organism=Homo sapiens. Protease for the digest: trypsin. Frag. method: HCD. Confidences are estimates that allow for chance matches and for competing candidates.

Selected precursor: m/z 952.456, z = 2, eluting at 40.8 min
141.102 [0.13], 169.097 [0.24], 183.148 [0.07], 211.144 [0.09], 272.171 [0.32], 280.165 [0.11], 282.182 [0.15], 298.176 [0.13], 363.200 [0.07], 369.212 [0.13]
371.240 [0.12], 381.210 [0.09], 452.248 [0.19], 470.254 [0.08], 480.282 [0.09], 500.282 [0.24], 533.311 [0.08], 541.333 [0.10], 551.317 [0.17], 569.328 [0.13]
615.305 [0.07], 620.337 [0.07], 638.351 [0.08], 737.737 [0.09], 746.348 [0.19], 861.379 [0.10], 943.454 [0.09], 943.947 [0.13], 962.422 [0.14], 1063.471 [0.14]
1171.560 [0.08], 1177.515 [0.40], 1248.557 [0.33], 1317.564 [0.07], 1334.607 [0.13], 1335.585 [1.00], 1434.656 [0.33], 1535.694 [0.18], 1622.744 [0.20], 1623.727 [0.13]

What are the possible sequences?
  APLSTVSANTTN(deam)MDEVPR (prob. 99%)

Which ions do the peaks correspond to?
141.102 → a2+
169.097 → b2+
183.148 → internal PL-CO
211.144 → internal PL
272.171 → y2+
280.165 → internal PLS-H2O
282.182 → b3+
298.176 → internal PLS
369.212 → b4+
371.240 → y3+
452.248 → b5-H2O+
500.282 → y4+
541.333 → a6+
551.317 → b6-H2O+
569.328 → b6+
615.305 → y5+
638.351 → b7-H2O+
746.348 → y6+
861.379 → y7+
943.454 → precursor-H2O++
943.947 → precursor-NH3++
962.422 → y8+
1063.471 → y9+
1177.515 → y10+
1248.557 → y11+
1317.564 → y12-H2O+
1335.585 → y12+
1434.656 → y13+
1535.694 → y14+
1622.744 → y15+